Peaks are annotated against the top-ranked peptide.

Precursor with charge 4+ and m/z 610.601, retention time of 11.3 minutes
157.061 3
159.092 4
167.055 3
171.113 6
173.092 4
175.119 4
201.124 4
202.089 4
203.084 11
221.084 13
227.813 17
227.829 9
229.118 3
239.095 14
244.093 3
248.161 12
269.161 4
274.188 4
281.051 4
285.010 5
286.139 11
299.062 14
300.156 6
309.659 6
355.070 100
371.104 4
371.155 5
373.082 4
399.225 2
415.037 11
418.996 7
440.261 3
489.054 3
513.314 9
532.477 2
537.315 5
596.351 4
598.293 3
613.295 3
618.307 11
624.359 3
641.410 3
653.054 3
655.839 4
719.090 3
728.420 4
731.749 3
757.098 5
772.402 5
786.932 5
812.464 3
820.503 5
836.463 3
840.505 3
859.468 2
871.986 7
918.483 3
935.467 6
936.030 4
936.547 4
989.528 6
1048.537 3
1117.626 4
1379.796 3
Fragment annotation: 248.161 (y2), 618.307 (y6), 309.659 (y6++), 918.483 (y9), 989.528 (y10), 1117.626 (y11), 786.932 (y15++), 836.463 (y16++), 871.986 (y17++), 936.030 (y18++), 624.359 (y18+++), 757.098 (y22+++), 171.113 (b2), 286.139 (b3), 399.225 (b4), 173.092 (y3-H2O++), 300.156 (internal DLA), 371.155 (internal PASD)
Candidate peptides:
  GIDLAVKAVVENIKATAKPASDTK (0.99)
Mods: none | Calculated mass: 2438.3744 Da | Backbone bonds with an ion: 12 of 23 | Observed mass: 2438.375 Da

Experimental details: Proteolysis was carried out with trypsin. Recorded on Orbitrap Exploris 240.